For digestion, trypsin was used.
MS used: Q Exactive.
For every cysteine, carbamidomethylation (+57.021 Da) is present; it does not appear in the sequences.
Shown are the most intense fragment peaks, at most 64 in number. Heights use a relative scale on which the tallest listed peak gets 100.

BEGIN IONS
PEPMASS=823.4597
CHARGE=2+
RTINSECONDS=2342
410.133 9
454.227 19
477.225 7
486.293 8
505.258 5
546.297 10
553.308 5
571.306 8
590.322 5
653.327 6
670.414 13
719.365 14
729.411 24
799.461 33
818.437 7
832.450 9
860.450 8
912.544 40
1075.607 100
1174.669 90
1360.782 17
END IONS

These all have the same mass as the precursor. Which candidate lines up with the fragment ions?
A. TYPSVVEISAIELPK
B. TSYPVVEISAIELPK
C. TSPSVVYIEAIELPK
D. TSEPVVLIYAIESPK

TSPSVVYIEAIELPK, choice C. Tally of matched b and y ions: 2 for A, 3 for B, 9 for C and 1 for D.

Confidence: confident, 99%
Explained peaks: 454.227 [b5-H2O], 486.293 [y4], 553.308 [b6-H2O], 571.306 [b6], 670.414 [y6], 729.411 [y13++], 799.461 [y7], 912.544 [y8], 1075.607 [y9], 1174.669 [y10], 1360.782 [y12]